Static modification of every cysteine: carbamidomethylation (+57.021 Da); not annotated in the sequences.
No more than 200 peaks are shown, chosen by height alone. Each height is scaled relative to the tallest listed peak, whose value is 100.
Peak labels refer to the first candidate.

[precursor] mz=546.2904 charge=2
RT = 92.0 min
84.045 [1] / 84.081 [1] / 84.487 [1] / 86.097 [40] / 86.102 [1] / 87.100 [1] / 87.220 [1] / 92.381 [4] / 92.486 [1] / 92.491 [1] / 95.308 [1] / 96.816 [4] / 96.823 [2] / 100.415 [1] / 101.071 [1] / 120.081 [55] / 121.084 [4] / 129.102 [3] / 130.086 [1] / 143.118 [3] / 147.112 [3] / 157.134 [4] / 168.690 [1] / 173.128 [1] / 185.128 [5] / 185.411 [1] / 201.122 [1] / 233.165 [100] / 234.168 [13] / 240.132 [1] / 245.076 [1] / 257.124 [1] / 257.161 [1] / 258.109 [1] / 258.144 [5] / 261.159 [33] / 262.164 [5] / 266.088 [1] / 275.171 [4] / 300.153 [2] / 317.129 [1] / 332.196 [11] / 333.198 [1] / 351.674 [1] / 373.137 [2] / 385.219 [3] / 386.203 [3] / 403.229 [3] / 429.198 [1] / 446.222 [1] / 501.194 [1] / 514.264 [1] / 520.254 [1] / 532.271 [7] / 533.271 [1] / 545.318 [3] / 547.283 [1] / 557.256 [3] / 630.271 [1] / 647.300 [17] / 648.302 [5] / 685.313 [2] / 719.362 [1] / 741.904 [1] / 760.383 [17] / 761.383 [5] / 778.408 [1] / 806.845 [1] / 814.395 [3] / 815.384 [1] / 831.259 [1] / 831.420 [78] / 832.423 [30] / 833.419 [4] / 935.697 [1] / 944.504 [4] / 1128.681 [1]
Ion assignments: 233.165 a2+, 831.420 y7+, 120.081 imm F, 86.097 imm L/I, 261.159 b2+, 832.423 y7+ iso1, 760.383 y6+, 647.300 y5+, 234.168 a2+ iso1, 332.196 b3+, 532.271 y4+, 761.383 y6+ iso1, 185.128 int IA, 262.164 b2+ iso1, 648.302 y5+ iso1, 258.144 y2-NH3+, 157.134 int IA-CO, 944.504 y8+, 833.419 y7+ iso2, 121.084 imm F iso1, 275.171 y2+, 386.203 y3-NH3+, 129.102 y1-H2O+, 147.112 y1+, 814.395 y7-NH3+, 403.229 y3+, 385.219 y3-H2O+, 373.137 int DEQ, 300.153 int ALD, 257.161 y2-H2O+, 429.198 int ALDE, 533.271 y4+ iso1, 87.100 imm L/I iso1, 245.076 int DE, 514.264 y4-H2O+, 101.071 imm Q, 630.271 y5-NH3+, 130.086 y1-NH3+, 84.081 imm K-NH3, 333.198 b3+ iso1, 257.124 int QQ, 501.194 int DEQQ, 258.109 int EQ, 84.045 imm E-H2O
Putative IDs:
- FIALDEQQK (0.99)
Explained intensity: 92%
Backbone bonds with an ion: 8 of 8

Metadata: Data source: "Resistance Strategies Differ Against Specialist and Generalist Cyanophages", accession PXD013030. Recorded for this sample: organism: Synechococcus; treatment: uninfected. Digested with trypsin. Data were collected with HCD fragmentation on Q Exactive.